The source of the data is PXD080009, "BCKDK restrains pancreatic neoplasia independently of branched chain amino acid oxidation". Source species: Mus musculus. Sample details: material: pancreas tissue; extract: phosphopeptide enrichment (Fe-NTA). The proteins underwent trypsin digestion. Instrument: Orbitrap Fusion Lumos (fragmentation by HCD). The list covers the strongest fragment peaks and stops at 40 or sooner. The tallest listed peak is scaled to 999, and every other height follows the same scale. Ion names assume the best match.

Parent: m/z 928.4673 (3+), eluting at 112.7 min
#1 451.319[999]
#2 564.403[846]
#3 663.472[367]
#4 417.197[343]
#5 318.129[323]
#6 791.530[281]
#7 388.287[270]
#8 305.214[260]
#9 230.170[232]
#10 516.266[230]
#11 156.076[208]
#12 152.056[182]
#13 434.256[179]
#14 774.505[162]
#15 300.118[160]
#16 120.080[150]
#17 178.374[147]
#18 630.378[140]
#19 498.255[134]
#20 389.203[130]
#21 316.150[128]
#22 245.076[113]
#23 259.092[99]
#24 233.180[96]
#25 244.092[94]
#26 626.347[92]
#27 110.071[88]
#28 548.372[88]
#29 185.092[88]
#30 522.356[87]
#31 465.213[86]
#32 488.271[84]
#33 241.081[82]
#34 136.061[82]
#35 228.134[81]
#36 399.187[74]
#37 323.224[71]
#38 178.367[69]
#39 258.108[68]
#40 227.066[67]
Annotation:
451.319: y1 +K[TMTpro]
564.403: y2 +L
663.472: y3 +V
791.530: y4 +Q
318.129: b3 +TTD
417.197: b4 +V
516.266: b5 +V
774.505: y4-NH3
185.092: b2-H2O
300.118: b3-H2O
399.187: b4-H2O
498.255: b5-H2O
389.203: a4
488.271: a5
227.066: internal DE-H2O
228.134: internal VQ
241.081: internal EE-H2O
244.092: internal DQ
245.076: internal DE
258.108: internal AGE
259.092: internal EE
316.150: internal TDV
120.080: imm(F)
305.214: cleaved tag
Candidates: {"TTDVVVAGEFDQGSDEENVQVLK[TMTpro]": "90%"}
PTMs: a TMTpro tag on K23
Theoretical neutral mass: 2782.3833 Da
Precursor error: -1.2 ppm
Bonds covered: 7 of 22
Measured neutral mass: 2782.380 Da